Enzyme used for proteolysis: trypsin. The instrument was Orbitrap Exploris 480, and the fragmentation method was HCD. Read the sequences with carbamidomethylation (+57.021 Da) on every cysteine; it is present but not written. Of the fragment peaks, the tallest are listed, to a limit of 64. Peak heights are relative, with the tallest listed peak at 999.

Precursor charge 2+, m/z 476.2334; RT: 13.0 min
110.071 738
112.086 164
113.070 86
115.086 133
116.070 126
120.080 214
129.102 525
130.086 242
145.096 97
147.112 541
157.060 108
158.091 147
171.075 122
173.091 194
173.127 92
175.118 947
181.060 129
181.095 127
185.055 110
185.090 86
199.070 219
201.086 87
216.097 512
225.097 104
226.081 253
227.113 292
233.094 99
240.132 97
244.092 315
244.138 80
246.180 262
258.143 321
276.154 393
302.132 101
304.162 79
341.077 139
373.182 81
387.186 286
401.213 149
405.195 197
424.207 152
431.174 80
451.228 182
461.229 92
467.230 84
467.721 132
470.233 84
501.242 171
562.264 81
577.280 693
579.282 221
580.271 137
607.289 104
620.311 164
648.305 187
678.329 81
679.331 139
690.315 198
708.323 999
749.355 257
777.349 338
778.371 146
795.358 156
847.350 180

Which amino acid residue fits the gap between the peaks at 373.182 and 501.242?
Between the peaks lies a gap of 128.060, matching glutamine (Q), for which the residue mass is 128.059.

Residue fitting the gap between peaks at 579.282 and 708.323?
The gap amounts to 129.041; the matching residue is glutamate (E) at residue mass 129.043.

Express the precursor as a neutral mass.
Evaluating 2 × (m/z − 1.00728) gives 950.452 Da.

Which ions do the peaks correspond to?
175.118 y1; 304.162 y2; 451.228 y3; 579.282 y4; 708.323 y5; 244.138 b2; 373.182 b3; 501.242 b4; 648.305 b5; 777.349 b6; 158.091 y1-NH3; 562.264 y4-NH3; 690.315 y5-H2O; 424.207 y6-NH3^2; 227.113 b2-NH3; 620.311 a5; 749.355 a6; 467.230 p-H2O^2; 467.721 p-NH3^2; 112.086 imm(R-NH3); 120.080 imm(F)

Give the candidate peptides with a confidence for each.
- SREQFER	99%

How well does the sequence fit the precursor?
The expected m/z is 476.2358, making the error -5.0 ppm.

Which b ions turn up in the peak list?
b2, b3, b4, b5 and b6.